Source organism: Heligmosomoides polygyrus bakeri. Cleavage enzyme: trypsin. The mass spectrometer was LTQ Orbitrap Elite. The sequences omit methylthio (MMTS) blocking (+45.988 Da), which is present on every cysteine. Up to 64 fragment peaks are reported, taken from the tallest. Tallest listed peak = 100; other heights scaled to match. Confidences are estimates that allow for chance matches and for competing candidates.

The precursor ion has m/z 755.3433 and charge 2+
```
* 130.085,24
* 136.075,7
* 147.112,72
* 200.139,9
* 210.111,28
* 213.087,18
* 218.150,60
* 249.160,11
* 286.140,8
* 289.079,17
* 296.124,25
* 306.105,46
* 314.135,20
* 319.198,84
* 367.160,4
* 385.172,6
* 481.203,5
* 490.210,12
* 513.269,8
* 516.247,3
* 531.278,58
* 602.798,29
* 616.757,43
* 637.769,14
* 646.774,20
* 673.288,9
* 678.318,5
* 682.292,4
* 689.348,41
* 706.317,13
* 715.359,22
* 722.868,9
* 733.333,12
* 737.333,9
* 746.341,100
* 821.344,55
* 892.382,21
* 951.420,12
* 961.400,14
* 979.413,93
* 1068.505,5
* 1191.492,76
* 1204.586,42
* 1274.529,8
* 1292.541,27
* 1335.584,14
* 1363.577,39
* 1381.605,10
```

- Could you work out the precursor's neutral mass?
  It is 1508.672 Da, since (m/z − 1.00728) × 2 gives that value.

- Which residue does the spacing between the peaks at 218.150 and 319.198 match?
  gap=101.048; residue=threonine (T); residue mass=101.048

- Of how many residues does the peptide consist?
  The peptide has 14 residues.

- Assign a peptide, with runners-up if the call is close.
  CRPGFVDASPDTAK
Reliability: 99%

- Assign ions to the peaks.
  y1: 147.112
y2: 218.150
y3: 319.198
y5: 531.278
y7: 689.348
y12: 1204.586
y12(2+): 602.798
b2: 306.105
b6: 706.317
b7: 821.344
b8: 892.382
b9: 979.413
b9(2+): 490.210
b11: 1191.492
b12: 1292.541
b12(2+): 646.774
b13: 1363.577
b13(2+): 682.292
y1-NH3: 130.085
y2-H2O: 200.139
y5-H2O: 513.269
b2-NH3: 289.079
b9-H2O: 961.400
b9-H2O(2+): 481.203
b12-H2O: 1274.529
b12-H2O(2+): 637.769
b13-H2O(2+): 673.288
a6: 678.318
a9: 951.420
a13: 1335.584
prec-H2O(2+): 746.341
internal PD: 213.087
internal VDA: 286.140
internal PDT-H2O: 296.124
internal PDT: 314.135
internal PDTA: 385.172
internal PGFVD: 516.247

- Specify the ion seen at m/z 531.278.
  m/z 531.278 corresponds to y5, i.e. the last 5 residues (PDTAK), charge 1+.